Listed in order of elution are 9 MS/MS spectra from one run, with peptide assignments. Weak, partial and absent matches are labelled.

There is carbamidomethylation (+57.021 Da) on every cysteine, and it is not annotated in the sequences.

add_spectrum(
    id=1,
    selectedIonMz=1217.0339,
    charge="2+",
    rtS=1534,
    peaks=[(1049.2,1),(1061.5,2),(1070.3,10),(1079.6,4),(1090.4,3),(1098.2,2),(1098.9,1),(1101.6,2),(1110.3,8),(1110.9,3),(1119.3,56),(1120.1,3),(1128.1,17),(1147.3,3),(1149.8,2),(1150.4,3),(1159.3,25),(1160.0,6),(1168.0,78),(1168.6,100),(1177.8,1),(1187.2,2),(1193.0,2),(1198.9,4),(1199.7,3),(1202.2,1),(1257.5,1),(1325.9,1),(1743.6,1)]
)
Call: RGASAS[Phospho]PQGRQS[Phospho]PS[Phospho]PSTRPIR (very low) / RGAS[Phospho]AS[Phospho]PQGRQSPS[Phospho]PSTRPIR (very low) / RGAS[Phospho]AS[Phospho]PQGRQS[Phospho]PSPSTRPIR (very low)
These differ only in where the modification sits.
Peaks accounted for for the first candidate: 1168.0 precursor-H3PO4²⁺, 1159.3 b(11)-NH3 or y(10)-H3PO4, 1090.4 y(9)

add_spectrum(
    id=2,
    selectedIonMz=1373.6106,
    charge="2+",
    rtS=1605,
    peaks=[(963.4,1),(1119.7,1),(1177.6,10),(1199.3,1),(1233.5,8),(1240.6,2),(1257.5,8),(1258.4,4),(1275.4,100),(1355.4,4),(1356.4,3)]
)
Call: M[Oxidation]DDPPMKRRPDDNEDDNYRPPR with an M+1 precursor (very low) / MDDPPM[Oxidation]KRRPDDNEDDNYRPPR with an M+1 precursor (very low) / MDDPPMKRRP[Oxidation]DDNEDDNYRPPR with an M+1 precursor (very low) / MDDP[Oxidation]PMKRRPDDNEDDNYRPPR with an M+1 precursor (very low)
These differ only in where the modification sits.
Peaks accounted for for the first candidate: 1275.4 y(10), 1233.5 y(20)-H2O²⁺ or y(20)-NH3²⁺, 1257.5 y(10)-H2O, 1355.4 b(11), 1356.4 b(11) isotope

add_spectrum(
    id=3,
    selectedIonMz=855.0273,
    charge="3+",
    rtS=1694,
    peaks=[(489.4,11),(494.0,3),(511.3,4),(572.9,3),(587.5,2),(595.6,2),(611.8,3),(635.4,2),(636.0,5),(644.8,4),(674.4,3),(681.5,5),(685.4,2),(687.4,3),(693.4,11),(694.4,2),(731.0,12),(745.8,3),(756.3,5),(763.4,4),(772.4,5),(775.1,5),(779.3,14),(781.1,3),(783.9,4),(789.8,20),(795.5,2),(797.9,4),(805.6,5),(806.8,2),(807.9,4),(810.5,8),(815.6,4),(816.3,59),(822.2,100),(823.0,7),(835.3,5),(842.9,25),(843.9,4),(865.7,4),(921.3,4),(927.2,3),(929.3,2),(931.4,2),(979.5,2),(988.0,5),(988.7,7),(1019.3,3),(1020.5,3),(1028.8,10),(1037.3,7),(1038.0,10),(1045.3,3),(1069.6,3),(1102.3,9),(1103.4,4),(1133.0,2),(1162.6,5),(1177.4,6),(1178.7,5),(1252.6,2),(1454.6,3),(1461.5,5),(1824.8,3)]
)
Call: RRES[Phospho]TS[Phospho]PQPADSACSSPVPSTGK with an M+1 precursor (moderate) / RREST[Phospho]S[Phospho]PQPADSACSSPVPSTGK with an M+1 precursor (very low) / RRES[Phospho]T[Phospho]SPQ[Deamidated]PADSACSSPVPSTGK (very low) / RRES[Phospho]T[Phospho]SPQPADSACSSPVPSTGK with an M+1 precursor (very low)
Peaks accounted for for the first candidate: 822.2 precursor-H3PO4³⁺, 842.9 y(17)²⁺ or b(14)-H2O²⁺, 779.3 b(6)-H3PO4, 731.0 y(15)²⁺, 693.4 b(11)²⁺, 489.4 y(5), 1028.8 b(18)-NH3²⁺ or b(18)-H2O²⁺, 1102.3 b(8), 1177.4 y(12), 988.0 b(17)²⁺, 1103.4 b(8) isotope, 511.3 b(4)-H3PO4, 1019.3 y(10), 685.4 y(7)

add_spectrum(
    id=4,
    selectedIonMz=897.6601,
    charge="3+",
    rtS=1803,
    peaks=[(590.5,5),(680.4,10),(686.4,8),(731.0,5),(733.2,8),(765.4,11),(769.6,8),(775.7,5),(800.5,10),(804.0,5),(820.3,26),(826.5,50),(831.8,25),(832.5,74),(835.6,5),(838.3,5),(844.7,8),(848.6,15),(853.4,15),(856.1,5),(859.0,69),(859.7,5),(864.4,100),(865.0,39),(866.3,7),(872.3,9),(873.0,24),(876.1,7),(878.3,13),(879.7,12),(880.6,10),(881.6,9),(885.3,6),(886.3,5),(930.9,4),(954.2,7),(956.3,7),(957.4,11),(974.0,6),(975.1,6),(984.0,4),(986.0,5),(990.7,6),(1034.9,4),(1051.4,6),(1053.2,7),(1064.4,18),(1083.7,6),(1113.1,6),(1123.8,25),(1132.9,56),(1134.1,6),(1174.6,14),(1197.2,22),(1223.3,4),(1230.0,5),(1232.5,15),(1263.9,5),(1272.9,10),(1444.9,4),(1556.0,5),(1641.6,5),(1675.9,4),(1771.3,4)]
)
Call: NLAKPGVTS[Phospho]TS[Phospho]DS[Phospho]EDEDDQEGEK (very low) / NLAKPGVT[Phospho]STS[Phospho]DS[Phospho]EDEDDQEGEK (very low) / NLAKPGVTS[Phospho]T[Phospho]SDS[Phospho]EDEDDQEGEK (very low) / NLAKPGVT[Phospho]S[Phospho]TSDS[Phospho]EDEDDQEGEK (very low)
These differ only in where the modification sits.
Peaks accounted for for the first candidate: 1132.9 y(19)²⁺, 865.0 precursor-H3PO4³⁺, 820.3 y(7), 1123.8 y(19)-H2O²⁺, 1197.2 y(20)²⁺, 1064.4 y(9), 1232.5 y(21)²⁺, 765.4 b(14)-H3PO4²⁺, 957.4 y(16)-H3PO4²⁺, 680.4 b(7), 1272.9 b(22)²⁺, 872.3 y(14)²⁺ or b(15)²⁺, 1051.4 b(18)²⁺

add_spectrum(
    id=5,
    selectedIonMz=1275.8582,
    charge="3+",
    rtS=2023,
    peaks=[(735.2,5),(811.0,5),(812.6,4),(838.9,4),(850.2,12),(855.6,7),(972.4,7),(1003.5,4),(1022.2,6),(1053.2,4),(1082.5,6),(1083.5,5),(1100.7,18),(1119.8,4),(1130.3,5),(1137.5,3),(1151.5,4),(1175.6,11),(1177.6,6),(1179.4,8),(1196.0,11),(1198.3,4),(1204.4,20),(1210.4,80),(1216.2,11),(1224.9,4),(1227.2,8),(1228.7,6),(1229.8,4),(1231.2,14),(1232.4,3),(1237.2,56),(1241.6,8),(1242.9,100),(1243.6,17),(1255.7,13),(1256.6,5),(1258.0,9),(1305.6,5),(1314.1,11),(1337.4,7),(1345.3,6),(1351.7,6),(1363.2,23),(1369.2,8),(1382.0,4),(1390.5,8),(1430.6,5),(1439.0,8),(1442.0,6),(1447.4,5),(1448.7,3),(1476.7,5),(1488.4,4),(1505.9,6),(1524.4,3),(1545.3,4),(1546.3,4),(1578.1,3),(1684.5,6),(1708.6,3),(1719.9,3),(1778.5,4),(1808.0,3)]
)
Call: RLSESSALKQPAT[Phospho]PTAAESS[Phospho]EGEGEEGDDGGETESR with an M+1 precursor (very low) / RLSESSALKQPATPTAAES[Phospho]S[Phospho]EGEGEEGDDGGETESR with an M+1 precursor (very low) / RLSESSALKQPAT[Phospho]PTAAES[Phospho]SEGEGEEGDDGGETESR with an M+1 precursor (very low) / RLSESSALKQPATPT[Phospho]AAESS[Phospho]EGEGEEGDDGGETESR with an M+1 precursor (very low)
These differ only in where the modification sits.
Peaks accounted for for the first candidate: 1242.9 precursor-H3PO4³⁺, 1363.2 y(26)²⁺, 1100.7 b(10), 850.2 y(8), 1196.0 b(23)-H3PO4²⁺, 1314.1 y(26)-H3PO4²⁺, 1439.0 b(28)-H3PO4²⁺, 972.4 b(9), 1351.7 b(13)-H3PO4, 1082.5 b(10)-H2O, 735.2 y(7), 1430.6 b(27)²⁺, 811.0 b(16)-H3PO4²⁺, 1003.5 b(19)²⁺

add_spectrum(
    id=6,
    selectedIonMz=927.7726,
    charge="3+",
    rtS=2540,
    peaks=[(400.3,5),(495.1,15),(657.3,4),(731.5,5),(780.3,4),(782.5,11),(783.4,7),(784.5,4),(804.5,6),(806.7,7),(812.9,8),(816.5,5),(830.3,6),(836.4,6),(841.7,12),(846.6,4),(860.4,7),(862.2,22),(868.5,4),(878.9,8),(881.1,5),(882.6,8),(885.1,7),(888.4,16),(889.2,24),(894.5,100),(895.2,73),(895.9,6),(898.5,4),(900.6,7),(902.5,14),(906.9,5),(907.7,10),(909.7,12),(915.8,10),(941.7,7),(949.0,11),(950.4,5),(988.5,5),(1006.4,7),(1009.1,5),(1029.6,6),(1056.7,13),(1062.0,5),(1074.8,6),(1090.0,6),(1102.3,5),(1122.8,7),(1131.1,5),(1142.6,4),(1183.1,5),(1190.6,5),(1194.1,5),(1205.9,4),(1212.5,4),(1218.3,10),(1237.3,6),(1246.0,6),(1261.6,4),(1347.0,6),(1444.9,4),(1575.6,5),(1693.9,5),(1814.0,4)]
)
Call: SGISHSVTSDMQTIEQES[Phospho]PTLAKPR with an M+2 precursor (moderate)
Peaks accounted for: 894.5 precursor-H3PO4³⁺, 1056.7 y(18)²⁺, 841.7 y(22)³⁺, 782.5 y(7), 915.8 b(17)²⁺, 1218.3 y(21)²⁺, 783.4 y(7) isotope, 1347.0 y(24)²⁺, 1102.3 b(11), 950.4 b(18)-H3PO4²⁺, 1190.6 b(22)²⁺, 400.3 y(3), 1261.6 y(22)²⁺, 1205.9 b(23)-H3PO4²⁺

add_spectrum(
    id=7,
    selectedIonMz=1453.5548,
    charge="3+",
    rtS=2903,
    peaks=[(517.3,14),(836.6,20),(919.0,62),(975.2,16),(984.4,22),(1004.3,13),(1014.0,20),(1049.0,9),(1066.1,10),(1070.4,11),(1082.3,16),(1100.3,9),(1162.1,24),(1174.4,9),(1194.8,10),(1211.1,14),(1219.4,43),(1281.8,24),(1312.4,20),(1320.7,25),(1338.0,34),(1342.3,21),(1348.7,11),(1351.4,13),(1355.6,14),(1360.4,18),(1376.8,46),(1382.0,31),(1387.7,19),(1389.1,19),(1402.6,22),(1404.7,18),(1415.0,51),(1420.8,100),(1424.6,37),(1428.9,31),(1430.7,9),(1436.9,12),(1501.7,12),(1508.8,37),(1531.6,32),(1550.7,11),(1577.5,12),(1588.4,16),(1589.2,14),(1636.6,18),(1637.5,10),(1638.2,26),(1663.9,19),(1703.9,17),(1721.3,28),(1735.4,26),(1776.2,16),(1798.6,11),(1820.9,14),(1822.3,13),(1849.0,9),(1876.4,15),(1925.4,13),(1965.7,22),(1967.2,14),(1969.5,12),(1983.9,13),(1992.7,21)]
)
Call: NVSYKEDDDFET[Phospho]DS[Phospho]DDLIEMTGEGGDEQQDNSETIEK with an M+1 precursor (very low) / NVS[Phospho]YKEDDDFETDS[Phospho]DDLIEMTGEGGDEQQDNSETIEK with an M+1 precursor (very low) / NVS[Phospho]YKEDDDFET[Phospho]DSDDLIEMTGEGGDEQQDNSETIEK with an M+1 precursor (very low) / NVS[Phospho]Y[Phospho]KEDDDFETDSDDLIEMTGEGGDEQQDNSETIEK with an M+1 precursor (very low)
These differ only in where the modification sits.
Peaks accounted for for the first candidate: 1420.8 precursor-H3PO4³⁺, 919.0 y(17)²⁺, 1415.0 y(36)³⁺, 1219.4 y(22)²⁺, 1508.8 y(26)²⁺, 1424.6 b(24)-H2O²⁺, 1382.0 y(35)³⁺, 1735.4 y(16), 1638.2 b(13) or y(28)-NH3²⁺, 1162.1 y(21)²⁺, 984.4 y(18)²⁺, 1342.3 b(11), 1992.7 b(35)-H3PO4²⁺, 1360.4 y(24)²⁺, 1404.7 b(23)²⁺, 1703.9 y(29)²⁺, 1082.3 b(18)-H3PO4²⁺, 1820.9 b(32)-H3PO4²⁺, 1351.4 y(24)-H2O²⁺, 1822.3 b(15)-H3PO4, 1066.1 b(9), 1049.0 y(19)²⁺

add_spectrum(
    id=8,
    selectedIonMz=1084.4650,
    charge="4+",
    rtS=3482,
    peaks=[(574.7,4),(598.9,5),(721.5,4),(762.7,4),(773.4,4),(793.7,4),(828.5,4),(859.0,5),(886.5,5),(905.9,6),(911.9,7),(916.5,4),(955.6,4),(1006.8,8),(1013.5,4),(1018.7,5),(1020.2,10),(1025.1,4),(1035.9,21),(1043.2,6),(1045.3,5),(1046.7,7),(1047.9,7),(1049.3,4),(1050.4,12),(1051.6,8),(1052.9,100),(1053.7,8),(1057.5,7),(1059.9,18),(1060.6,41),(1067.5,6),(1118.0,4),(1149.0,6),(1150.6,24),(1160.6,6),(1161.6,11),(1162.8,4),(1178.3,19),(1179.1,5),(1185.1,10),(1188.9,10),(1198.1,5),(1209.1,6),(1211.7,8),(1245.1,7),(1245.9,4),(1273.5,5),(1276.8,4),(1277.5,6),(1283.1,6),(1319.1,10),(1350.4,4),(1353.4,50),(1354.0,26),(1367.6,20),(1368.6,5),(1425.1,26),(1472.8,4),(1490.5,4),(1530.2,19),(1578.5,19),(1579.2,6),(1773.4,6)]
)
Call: YLPLNTALYEPPLDPELPALDS[Phospho]DGDS[Phospho]DDGEDGGGDEKRK with an M+1 precursor (moderate) / YLPLN[Deamidated]TALYEPPLDPELPALDS[Phospho]DGDS[Phospho]DDGEDGGGDEKRK (very low)
Either deamidation, or the instrument picked a heavier isotope.
Peaks accounted for for the first candidate: 1052.9 y(29)³⁺, 1353.4 y(37)³⁺, 1425.1 y(26)²⁺, 1150.6 a(10) or y(31)³⁺, 1367.6 y(25)²⁺, 1530.2 y(28)²⁺, 1578.5 y(29)²⁺, 1059.9 precursor-H3PO4⁴⁺, 1161.6 b(10)-NH3, 1319.1 y(24)²⁺, 1188.9 y(22)-H2O²⁺, 1211.7 y(33)³⁺, 1057.5 y(19)²⁺, 1149.0 y(22)-H3PO4²⁺, 1160.6 b(10)-H2O, 886.5 b(8), 1198.1 y(22)²⁺, 859.0 y(16)²⁺, 773.4 b(7), 916.5 y(17)²⁺

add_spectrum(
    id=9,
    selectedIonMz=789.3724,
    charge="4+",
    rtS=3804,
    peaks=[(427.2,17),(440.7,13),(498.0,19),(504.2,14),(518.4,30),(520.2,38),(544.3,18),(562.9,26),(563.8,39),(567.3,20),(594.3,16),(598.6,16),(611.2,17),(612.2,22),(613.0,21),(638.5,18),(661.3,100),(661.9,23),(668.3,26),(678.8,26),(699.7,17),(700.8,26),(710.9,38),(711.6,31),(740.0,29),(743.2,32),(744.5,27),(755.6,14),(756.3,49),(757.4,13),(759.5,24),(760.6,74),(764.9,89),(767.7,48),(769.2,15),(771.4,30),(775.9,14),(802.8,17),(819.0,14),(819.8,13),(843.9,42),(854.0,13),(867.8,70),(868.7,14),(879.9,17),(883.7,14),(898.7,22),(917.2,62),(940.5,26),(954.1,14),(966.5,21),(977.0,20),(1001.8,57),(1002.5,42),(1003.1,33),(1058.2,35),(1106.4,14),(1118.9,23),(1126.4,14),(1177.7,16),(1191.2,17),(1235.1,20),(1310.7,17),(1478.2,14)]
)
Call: RHS[Phospho]PES[Phospho]PSIAVVESELVAEYITTVSHR with an M+1 precursor (high) / RHS[Phospho]PESPS[Phospho]IAVVESELVAEYITTVSHR with an M+1 precursor (very low) / RHSPES[Phospho]PS[Phospho]IAVVESELVAEYITTVSHR with an M+1 precursor (very low)
These differ only in where the modification sits.
Peaks accounted for for the first candidate: 661.3 b(11)²⁺, 764.9 precursor-H3PO4⁴⁺, 867.8 y(15)²⁺, 917.2 y(16)²⁺, 1001.8 y(18)²⁺, 756.3 b(6)-H3PO4, 767.7 y(21)³⁺, 710.9 b(12)²⁺, 562.9 b(10)-H3PO4²⁺, 759.5 y(13)²⁺, 898.7 y(24)³⁺, 966.5 y(17)²⁺, 638.5 y(11)²⁺, 427.2 b(7)-H3PO4²⁺, 802.8 y(14)²⁺, 819.0 b(14)²⁺ or b(21)³⁺, 883.7 b(15)²⁺, 757.4 b(6)-H3PO4 isotope

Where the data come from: The specimen is from Mus musculus. Sample conditions: run type: fraction series; material: testis; extract: phosphopeptides, SCX-IMAC enrichment; fraction: 12. Cleavage enzyme: trypsin. Recorded with CID fragmentation (instrument: LTQ Orbitrap). Fragment masses are of low resolution, good to about 0.5 m/z.